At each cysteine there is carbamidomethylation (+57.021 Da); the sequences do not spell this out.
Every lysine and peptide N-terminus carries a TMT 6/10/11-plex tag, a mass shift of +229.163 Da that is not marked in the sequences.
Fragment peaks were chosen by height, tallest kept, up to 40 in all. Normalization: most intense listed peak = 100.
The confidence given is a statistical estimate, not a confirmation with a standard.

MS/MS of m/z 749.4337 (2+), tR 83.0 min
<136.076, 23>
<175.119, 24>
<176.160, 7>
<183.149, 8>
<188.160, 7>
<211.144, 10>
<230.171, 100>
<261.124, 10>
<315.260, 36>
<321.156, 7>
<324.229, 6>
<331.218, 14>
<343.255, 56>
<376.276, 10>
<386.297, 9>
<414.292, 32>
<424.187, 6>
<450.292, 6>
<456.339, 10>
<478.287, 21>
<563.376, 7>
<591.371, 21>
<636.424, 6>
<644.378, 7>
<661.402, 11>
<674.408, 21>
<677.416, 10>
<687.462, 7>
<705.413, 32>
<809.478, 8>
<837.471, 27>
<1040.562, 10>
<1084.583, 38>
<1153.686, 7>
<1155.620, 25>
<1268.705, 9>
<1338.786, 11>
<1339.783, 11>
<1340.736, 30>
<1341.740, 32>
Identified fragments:
175.12	y1 +R
661.40	y5
1084.58	y8 +PYY
1155.62	y9 +A
343.26	b1 +L
414.29	b2 +A
674.41	b4 +PY
837.47	b5 +Y
321.16	y2-NH3
644.38	y5-NH3
315.26	a1
386.30	a2
809.48	a5
183.15	internal PI-CO
211.14	internal PI
261.12	internal PY
324.23	internal PIL
424.19	internal PYY
136.08	imm Y
230.17	tag ion
ID: LAPYYPILYR - 0.99
Elemental formula: C72[13C]4H113N14[15N]O16
Calculated mass: 1496.8594 Da
Mass error: -4.4 ppm
Share of listed intensity explained: 63%
Bonds covered: 5 of 9
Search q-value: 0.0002
Protein match: Glycine dehydrogenase (decarboxylating) (gcvP, Q31LJ2)
Taxon: Synechococcus elongatus

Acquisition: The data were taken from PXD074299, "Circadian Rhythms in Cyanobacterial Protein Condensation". Biological source: Synechococcus elongatus PCC 7942 = FACHB-805. Conditions of this sample: strain: PCC 7942; time: dusk; extract: insoluble pellet fraction. The digestion used trypsin. Mass spectrometer Orbitrap Fusion Lumos, fragmentation HCD.